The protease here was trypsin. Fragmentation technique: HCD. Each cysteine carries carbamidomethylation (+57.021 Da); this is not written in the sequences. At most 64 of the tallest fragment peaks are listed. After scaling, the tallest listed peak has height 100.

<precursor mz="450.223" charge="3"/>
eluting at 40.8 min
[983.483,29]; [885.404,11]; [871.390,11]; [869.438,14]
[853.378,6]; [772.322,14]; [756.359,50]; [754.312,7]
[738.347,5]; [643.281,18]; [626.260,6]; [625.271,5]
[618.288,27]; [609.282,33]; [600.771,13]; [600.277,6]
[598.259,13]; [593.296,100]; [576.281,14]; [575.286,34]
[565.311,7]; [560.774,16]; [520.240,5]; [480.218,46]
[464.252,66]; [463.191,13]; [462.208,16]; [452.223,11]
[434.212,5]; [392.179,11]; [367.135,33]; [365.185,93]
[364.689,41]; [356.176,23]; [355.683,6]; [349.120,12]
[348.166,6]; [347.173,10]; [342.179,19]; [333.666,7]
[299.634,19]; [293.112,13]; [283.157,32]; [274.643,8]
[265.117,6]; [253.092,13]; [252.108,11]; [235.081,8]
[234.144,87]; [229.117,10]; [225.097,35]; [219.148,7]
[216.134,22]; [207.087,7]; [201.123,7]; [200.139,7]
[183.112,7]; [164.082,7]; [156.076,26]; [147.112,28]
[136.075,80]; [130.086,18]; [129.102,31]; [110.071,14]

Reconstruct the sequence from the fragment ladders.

The precursor's neutral mass is 1347.647 Da, given m/z 450.223 and charge 3+.

y ladder (C-terminus first), start = water + proton (19.018):
y1 147.112: +128.094 = K
y2 234.144: +87.032 = S
y3 365.185: +131.041 = M
y4 464.252: +99.067 = V
y(n) 869.438: +405.186 = a gap (residues unknown)
y(n) 983.483: +114.045 = N
MH+ exceeds the last y ion by 365.17, corresponding to a gap (residues unknown)

From the N-terminus, the b series, with one proton (1.007) as its origin:
b2 229.117: +228.110 = maybe D + L/I, or E + V, or M + P; order not shown
b4 480.218: +251.101 = maybe H + N; order not shown
b5 593.296: +113.078 = L/I
b6 756.359: +163.063 = Y
b7 885.404: +129.045 = E

Across the two ladders, b 229.117 to the complement of y 983.483: 137.06 = H

Reading, N- to C-terminus: <gap 228.110>HNLYEVMSK (unresolved stretches are given as masses). Mass does not tell L from I, so L stands for either.

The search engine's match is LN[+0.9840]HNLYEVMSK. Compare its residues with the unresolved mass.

Gap 228.110 -> LN[+0.9840] (228.111)
The whole peptide comes to 1347.649 Da, against 1347.647 measured.

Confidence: secure, 99%
Peaks accounted for: 147.11: y1, 234.14: y2, 365.19: y3, 464.25: y4, 869.44: y7, 983.48: y8, 560.77: y9^2, 618.29: y10^2, 229.12: b2, 480.22: b4, 593.30: b5, 756.36: b6, 885.40: b7, 129.10: y1-H2O, 130.09: y1-NH3, 216.13: y2-H2O, 347.17: y3-H2O, 609.28: y10-H2O^2, 348.17: b3-H2O, 462.21: b4-H2O, 463.19: b4-NH3, 575.29: b5-H2O, 576.28: b5-NH3, 738.35: b6-H2O, 201.12: a2, 452.22: a4, 565.31: a5, 225.10: internal N[+0.9840]H-CO, 252.11: internal HN, 253.09: internal N[+0.9840]H, 265.12: internal YE-CO, 293.11: internal YE, 367.14: internal N[+0.9840]HN, 392.18: internal YEV, 520.24: internal NLYE, 110.07: imm(H), 136.08: imm(Y)